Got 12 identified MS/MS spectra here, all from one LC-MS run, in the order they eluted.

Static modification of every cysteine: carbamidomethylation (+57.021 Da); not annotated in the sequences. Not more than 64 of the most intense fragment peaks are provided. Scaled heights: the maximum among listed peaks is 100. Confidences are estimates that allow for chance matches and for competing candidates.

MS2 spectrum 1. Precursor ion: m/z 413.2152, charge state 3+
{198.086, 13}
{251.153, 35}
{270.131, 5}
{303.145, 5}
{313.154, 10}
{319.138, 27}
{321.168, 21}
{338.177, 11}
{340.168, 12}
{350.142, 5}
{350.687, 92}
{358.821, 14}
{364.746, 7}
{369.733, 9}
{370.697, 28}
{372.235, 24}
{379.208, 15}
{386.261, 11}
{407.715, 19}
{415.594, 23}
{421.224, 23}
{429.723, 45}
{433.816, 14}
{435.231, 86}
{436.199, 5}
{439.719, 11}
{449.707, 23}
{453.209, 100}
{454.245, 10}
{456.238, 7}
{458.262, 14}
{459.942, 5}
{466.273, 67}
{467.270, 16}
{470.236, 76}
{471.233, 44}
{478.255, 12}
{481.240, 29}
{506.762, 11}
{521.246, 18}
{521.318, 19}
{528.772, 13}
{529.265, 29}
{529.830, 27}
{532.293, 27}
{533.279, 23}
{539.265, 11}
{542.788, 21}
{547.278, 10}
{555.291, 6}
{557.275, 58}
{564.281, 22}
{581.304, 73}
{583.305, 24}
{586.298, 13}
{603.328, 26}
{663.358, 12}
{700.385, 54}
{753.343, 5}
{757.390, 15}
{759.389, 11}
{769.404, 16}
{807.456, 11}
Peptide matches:
1. GPAGPTGPAGKDGR | 99%
Explained intensity: 25%
Bonds covered: 7 of 13
From protein: Collagen type I alpha 2 chain (COL1A2, A0AC11C1N4)
Position in protein: 1052-1065
Interpreted peaks: y7++ at 350.687 | y7 at 700.385 | y9++ at 429.723 | b6 at 481.240 | y5 at 532.293 | y6 at 603.328 | y12-H2O++ at 533.279 | y8++ at 379.208 | y8 at 757.390 | y6-NH3 at 586.298 | y10++ at 478.255 | y11+++ at 338.177 | y11++ at 506.762 | int(GPTG) at 313.154

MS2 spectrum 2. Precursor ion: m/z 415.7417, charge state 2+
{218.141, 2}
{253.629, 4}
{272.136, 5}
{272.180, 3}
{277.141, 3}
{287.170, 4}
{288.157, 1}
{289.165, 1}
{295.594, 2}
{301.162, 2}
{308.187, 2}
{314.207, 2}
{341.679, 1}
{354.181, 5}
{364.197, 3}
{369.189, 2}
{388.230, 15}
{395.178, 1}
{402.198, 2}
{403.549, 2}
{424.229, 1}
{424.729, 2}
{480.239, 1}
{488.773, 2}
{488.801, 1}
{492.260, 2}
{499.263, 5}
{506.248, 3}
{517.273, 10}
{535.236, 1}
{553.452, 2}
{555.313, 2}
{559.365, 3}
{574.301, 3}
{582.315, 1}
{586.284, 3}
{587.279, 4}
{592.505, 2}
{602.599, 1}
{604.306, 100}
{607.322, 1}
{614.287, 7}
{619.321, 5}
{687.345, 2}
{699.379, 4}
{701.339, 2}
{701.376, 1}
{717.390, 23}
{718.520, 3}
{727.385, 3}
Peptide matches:
1. LLSEVNR | 99%
Explained intensity: 64%
Bonds covered: 5 of 6
Interpreted peaks: y5 at 604.306 | y6 at 717.390 | y3 at 388.230 | y4 at 517.273 | y4-H2O at 499.263 | y2-NH3 at 272.136 | y5-NH3 at 587.279 | y6-H2O at 699.379 | b3 at 314.207 | y2 at 289.165

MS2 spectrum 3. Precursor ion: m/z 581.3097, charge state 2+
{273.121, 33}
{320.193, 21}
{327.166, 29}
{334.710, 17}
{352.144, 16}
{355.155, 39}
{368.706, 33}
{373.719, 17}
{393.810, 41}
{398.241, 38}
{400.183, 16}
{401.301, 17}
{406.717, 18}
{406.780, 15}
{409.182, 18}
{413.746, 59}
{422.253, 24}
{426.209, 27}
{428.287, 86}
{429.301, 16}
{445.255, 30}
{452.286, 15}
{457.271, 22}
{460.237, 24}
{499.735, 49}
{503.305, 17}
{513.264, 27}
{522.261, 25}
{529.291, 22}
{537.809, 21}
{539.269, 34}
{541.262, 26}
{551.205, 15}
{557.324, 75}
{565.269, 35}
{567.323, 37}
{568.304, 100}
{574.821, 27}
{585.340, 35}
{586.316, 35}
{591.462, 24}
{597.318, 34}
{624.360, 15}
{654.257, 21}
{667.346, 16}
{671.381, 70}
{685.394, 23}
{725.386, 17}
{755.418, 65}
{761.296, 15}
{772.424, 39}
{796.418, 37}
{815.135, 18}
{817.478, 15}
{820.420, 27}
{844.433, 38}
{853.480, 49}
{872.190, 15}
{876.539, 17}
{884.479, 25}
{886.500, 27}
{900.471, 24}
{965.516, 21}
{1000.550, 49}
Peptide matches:
1. SVKLENTVQGS | 90%
Explained intensity: 18%
Bonds covered: 4 of 10
From protein: S100 calcium binding protein A14 (S100A14, A0AC11AP42)
Position in protein: 94-104
Interpreted peaks: b4 at 428.287 | b5 at 557.324 | b6 at 671.381 | b8-H2O at 853.480 | b7 at 772.424 | y3-H2O at 273.121

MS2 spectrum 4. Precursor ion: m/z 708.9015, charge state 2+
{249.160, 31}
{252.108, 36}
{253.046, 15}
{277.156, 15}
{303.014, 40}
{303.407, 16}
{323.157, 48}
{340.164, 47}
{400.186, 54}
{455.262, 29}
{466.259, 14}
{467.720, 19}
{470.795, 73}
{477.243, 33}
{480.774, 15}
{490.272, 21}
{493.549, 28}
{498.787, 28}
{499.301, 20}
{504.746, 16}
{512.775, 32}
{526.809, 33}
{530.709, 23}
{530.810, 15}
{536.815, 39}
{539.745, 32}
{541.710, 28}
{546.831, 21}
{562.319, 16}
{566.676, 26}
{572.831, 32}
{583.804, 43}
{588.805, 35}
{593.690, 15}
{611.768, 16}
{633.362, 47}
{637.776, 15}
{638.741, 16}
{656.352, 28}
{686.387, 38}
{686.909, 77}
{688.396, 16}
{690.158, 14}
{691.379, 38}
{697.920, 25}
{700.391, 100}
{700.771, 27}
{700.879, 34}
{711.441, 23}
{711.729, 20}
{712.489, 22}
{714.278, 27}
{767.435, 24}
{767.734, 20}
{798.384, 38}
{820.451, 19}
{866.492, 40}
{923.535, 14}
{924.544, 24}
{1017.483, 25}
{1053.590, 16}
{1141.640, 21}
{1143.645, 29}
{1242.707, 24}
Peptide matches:
1. YLAERVPALQTR | 90%
Explained intensity: 23%
Bonds covered: 4 of 11
Interpreted peaks: parent-NH3++ at 700.391 | y8++ at 470.795 | b4 at 477.243 | y9-NH3++ at 526.809 | a2 at 249.160 | b9-NH3++ at 498.787 | y7-NH3 at 767.435 | b11 at 1242.707 | b10 at 1141.640 | y4-H2O at 499.301 | b10-H2O++ at 562.319 | b2 at 277.156 | y8-NH3 at 923.535

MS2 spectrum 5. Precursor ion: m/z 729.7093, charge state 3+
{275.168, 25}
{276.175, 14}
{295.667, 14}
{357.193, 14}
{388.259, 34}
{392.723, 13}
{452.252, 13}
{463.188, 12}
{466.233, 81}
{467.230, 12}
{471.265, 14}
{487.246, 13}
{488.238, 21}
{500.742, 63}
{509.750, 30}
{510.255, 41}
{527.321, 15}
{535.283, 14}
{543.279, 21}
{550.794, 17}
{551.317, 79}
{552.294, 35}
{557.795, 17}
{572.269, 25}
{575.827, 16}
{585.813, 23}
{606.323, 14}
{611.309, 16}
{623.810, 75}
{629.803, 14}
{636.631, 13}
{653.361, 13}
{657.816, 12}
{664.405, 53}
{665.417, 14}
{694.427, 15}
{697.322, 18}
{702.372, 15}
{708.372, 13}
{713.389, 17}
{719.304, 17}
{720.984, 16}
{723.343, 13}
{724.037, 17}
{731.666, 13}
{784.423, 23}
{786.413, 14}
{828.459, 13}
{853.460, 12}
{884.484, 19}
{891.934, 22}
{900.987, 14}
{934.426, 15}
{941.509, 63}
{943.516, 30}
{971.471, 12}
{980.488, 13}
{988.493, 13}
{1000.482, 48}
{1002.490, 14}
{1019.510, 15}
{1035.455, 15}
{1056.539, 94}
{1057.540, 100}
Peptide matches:
1. IVKGEADAM[Oxidation]SLDGGYLYIAGK | 99%
Explained intensity: 57%
Bonds covered: 12 of 20
From protein: Signal recognition particle receptor subunit beta (JEQ12_001804, A0A836AQP3)
Position in protein: 1081-1101
Interpreted peaks: y10 isotope at 1057.540 | y10 at 1056.539 | b9++ at 466.233 | y5 at 551.317 | b12++ at 623.810 | y9 at 941.509 | b10-H2O++ at 500.742 | y6 at 664.405 | b10-H2O at 1000.482 | y4 at 388.259 | b10++ at 509.750 | y3 at 275.168 | b8 at 784.423 | b17-NH3++ at 891.934 | y8 at 884.484 | parent-NH3+++ at 724.037 | b7 at 713.389 | b5 at 527.321 | b7++ at 357.193 | y9++ at 471.265 | parent-CH4SO+++ at 708.372 | int(M[Oxidation]SLD) at 463.188

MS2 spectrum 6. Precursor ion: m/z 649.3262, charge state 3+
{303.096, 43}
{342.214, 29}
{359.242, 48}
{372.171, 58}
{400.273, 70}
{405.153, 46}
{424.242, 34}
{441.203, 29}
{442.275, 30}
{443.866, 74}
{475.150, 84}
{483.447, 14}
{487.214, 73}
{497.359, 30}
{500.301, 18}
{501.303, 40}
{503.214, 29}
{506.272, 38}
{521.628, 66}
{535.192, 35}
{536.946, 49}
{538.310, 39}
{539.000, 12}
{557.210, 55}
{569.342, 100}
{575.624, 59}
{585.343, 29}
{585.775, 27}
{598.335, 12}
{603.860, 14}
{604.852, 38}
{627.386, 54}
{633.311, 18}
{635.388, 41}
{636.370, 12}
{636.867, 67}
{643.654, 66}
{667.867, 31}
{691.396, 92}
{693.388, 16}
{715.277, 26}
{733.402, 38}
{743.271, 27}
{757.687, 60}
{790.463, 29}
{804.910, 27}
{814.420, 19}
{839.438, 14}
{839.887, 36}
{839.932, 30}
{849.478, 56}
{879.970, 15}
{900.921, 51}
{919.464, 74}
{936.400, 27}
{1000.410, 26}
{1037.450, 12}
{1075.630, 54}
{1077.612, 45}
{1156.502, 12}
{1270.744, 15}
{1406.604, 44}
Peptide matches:
1. GFDEYMKEVGVGM[Oxidation]ALRK | 90%
Explained intensity: 17%
Bonds covered: 7 of 16
Interpreted peaks: y6 at 691.396 | parent-NH3+++ at 643.654 | y10++ at 538.310 | y8++ at 424.242 | y12++ at 667.867 | y7 at 790.463 | b6 at 743.271 | y14-H2O++ at 804.910 | a6 at 715.277 | b8 at 1000.410 | b10 at 1156.502

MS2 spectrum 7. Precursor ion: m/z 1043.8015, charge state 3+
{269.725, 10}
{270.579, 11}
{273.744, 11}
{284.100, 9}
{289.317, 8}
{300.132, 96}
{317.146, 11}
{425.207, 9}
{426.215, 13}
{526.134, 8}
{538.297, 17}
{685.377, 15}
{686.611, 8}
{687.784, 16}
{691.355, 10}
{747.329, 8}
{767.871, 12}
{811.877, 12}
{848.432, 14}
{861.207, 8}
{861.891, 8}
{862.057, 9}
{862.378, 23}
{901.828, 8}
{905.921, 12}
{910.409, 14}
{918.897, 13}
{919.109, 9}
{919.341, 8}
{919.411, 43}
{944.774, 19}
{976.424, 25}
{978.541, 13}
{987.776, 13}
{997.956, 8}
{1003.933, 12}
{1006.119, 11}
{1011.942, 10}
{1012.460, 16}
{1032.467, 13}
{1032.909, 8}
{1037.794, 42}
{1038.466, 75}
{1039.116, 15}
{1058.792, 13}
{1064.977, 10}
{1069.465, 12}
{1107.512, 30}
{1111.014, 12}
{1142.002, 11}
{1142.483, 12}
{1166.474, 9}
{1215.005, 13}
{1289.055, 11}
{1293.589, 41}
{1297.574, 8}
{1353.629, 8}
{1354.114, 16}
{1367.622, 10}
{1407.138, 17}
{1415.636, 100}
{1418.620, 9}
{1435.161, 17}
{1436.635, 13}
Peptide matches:
1. NGQPESEDKYGTTTSQLDADGSYFLYSR | 90%
Explained intensity: 45%
Bonds covered: 12 of 27
Interpreted peaks: y25++ at 1415.636 | b3 at 300.132 | parent-H2O+++ at 1037.794 | y11 at 1293.589 | y9 at 1107.512 | b18++ at 976.424 | b16++ at 862.378 | y4 at 538.297 | y25-NH3++ at 1407.138 | y5 at 685.377 | b17-NH3++ at 910.409 | y6 at 848.432 | b20++ at 1069.465 | y13++ at 767.871 | int(TSQ) at 317.146 | b19++ at 1011.942 | y3 at 425.207 | y15++ at 861.891

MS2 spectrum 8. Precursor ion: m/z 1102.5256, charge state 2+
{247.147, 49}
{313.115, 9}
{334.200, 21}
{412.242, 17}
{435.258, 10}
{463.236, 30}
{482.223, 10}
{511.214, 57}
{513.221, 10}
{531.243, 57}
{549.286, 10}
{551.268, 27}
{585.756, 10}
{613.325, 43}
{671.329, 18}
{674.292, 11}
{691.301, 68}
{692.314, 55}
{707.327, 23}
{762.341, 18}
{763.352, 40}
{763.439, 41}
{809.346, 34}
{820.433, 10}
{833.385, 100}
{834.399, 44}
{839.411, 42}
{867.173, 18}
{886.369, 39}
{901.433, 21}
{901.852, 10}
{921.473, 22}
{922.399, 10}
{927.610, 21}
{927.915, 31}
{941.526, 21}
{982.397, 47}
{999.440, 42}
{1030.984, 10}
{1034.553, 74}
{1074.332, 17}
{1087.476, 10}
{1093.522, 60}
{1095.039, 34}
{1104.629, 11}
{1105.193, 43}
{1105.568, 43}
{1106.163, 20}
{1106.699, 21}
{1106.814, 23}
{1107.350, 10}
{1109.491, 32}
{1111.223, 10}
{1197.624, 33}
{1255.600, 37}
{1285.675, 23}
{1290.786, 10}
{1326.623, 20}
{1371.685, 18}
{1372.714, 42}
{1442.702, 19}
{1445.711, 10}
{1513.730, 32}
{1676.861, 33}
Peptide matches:
1. [Gln->pyro-Glu]-QSNSKYAASSYLTLTGSEWK | 90%
Explained intensity: 32%
Bonds covered: 9 of 19
Interpreted peaks: b8 at 833.385 | y9 at 1034.553 | b6 at 691.301 | parent-H2O++ at 1093.522 | b5-NH3 at 511.214 | y10 at 1197.624 | y14 at 1513.730 | b18-NH3++ at 927.915 | y6 at 707.327 | y8 at 921.473 | y13 at 1442.702 | b7 at 762.341 | y12 at 1371.685 | b11++ at 585.756 | y7 at 820.433 | b3 at 313.115

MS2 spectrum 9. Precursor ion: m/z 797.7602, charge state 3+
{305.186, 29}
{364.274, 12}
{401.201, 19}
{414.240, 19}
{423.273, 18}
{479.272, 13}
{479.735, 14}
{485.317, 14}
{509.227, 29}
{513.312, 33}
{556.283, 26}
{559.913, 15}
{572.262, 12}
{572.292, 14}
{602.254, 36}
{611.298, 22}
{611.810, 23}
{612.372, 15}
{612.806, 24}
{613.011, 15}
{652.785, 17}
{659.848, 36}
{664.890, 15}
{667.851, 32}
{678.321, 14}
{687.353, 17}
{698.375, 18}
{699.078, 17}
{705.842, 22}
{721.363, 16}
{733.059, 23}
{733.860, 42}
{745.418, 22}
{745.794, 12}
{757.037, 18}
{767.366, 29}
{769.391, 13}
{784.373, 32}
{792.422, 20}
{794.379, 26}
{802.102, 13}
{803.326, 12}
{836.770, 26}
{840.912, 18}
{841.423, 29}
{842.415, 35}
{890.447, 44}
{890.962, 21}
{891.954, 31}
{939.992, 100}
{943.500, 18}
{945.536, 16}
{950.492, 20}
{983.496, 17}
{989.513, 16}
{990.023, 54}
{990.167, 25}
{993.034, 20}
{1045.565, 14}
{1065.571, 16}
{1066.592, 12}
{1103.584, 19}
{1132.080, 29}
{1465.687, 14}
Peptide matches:
1. KGDIVVVLTGWRPGSGFTNTMR | 90%
Explained intensity: 27%
Bonds covered: 9 of 21
Interpreted peaks: y17++ at 939.992 | y16++ at 890.447 | y13++ at 733.860 | b5 at 513.312 | y14++ at 784.373 | y21++ at 1132.080 | b19++ at 993.034 | y20++ at 1103.584 | b4 at 414.240 | y15++ at 840.912 | y18++ at 989.513 | b6 at 612.372

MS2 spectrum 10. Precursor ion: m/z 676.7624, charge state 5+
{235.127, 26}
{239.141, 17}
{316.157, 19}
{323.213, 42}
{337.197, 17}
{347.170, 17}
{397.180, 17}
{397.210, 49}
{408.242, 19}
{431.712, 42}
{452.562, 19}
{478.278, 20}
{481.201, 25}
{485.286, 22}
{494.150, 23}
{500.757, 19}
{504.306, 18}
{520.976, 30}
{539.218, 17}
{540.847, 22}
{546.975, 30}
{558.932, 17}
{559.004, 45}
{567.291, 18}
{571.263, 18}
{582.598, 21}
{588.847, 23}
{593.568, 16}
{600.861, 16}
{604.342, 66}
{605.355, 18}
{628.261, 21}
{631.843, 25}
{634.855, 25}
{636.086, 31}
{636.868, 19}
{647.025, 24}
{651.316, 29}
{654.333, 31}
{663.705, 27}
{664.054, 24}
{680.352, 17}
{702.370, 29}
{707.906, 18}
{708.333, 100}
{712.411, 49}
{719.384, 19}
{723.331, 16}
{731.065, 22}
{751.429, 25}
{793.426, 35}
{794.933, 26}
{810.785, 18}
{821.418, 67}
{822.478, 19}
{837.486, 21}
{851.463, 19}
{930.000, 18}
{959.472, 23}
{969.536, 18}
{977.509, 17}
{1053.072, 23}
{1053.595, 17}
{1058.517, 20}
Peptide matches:
1. AVGHLDDLPGTLSDLSDLHAHKLRVDPVNFK | 90%
Explained intensity: 29%
Bonds covered: 9 of 30
Interpreted peaks: b7 at 708.333 | b8 at 821.418 | y5 at 604.342 | y12++ at 712.411 | a8 at 793.426 | y17+++ at 663.705 | y19+++ at 731.065 | y14++ at 837.486 | b5 at 478.278 | b11-H2O at 1058.517 | y6 at 719.384 | y16-NH3++ at 930.000 | int(AHK) at 337.197

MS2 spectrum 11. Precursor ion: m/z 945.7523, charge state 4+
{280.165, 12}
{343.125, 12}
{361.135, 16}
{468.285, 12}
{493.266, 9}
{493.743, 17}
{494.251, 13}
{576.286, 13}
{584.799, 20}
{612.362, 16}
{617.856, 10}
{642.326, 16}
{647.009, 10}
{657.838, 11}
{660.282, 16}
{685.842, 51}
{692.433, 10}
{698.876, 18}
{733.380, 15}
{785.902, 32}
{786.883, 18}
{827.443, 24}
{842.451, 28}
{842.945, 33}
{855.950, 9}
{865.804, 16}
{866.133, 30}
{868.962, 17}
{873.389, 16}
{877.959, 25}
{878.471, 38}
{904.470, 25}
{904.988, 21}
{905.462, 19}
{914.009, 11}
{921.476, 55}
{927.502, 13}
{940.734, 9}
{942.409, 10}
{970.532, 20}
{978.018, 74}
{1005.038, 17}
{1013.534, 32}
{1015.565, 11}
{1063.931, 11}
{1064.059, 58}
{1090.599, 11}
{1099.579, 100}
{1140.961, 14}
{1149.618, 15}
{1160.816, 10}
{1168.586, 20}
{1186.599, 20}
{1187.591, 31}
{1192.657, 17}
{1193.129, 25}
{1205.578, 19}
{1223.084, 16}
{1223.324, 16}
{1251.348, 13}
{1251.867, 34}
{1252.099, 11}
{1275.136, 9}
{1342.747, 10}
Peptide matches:
1. SGESPTTNVLLSPLSVATALSALSLGAEQRTESSIHR | 90%
Explained intensity: 39%
Bonds covered: 14 of 36
Interpreted peaks: y18++ at 978.018 | y20++ at 1064.059 | y17++ at 921.476 | y12++ at 685.842 | y14++ at 785.902 | y19++ at 1013.534 | y15++ at 842.451 | y16++ at 877.959 | b12 at 1186.599 | b12-H2O at 1168.586 | y16-H2O++ at 868.962 | y19-NH3++ at 1005.038 | b4 at 361.135 | b7 at 660.282 | b9 at 873.389 | y21+++ at 733.380 | b4-H2O at 343.125 | int(PLSVA) at 468.285 | y8++ at 493.266

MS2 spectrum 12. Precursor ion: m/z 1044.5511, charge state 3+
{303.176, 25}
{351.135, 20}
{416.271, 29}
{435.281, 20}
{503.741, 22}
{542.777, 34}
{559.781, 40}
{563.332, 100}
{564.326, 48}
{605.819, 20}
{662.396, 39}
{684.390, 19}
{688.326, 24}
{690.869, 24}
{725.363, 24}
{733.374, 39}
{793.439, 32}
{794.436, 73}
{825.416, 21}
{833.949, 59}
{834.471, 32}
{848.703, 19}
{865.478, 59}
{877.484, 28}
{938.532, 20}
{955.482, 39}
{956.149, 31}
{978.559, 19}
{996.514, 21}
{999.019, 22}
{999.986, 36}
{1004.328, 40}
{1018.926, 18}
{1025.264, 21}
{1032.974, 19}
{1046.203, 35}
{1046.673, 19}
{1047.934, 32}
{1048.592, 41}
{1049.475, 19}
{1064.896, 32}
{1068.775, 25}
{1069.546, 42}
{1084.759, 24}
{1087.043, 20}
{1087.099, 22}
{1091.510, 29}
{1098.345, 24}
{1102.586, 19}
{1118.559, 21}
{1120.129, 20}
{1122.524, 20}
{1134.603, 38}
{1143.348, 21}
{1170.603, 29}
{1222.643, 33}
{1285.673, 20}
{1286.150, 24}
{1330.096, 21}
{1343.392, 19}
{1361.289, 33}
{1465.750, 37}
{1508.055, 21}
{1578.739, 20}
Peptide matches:
1. TLAEHNPAGNIFLSPFSISSALAMVFLGAR | 90%
Explained intensity: 33%
Bonds covered: 11 of 29
Interpreted peaks: y5 at 563.332 | y16++ at 833.949 | b21-NH3++ at 1069.546 | y10 at 1048.592 | b11++ at 559.781 | y6 at 662.396 | b18++ at 955.482 | b14++ at 733.374 | b22++ at 1134.603 | b14 at 1465.750 | y12 at 1222.643 | y7 at 793.439 | y17++ at 877.484 | y3 at 303.176 | b19++ at 999.019 | b11 at 1118.559

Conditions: Source species: Ovis aries. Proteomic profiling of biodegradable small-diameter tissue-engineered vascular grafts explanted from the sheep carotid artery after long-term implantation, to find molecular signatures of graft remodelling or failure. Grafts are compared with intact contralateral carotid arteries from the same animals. Tissue homogenised in T-PER with protease inhibitors, acetone precipitation, urea, DTT/iodoacetamide, trypsin digestion, stage-tip desalting; label-free shotgun UHPLC-MS/MS on timsTOF Pro. Digestion of the proteins employed trypsin. The instrument in this experiment was timsTOF Pro.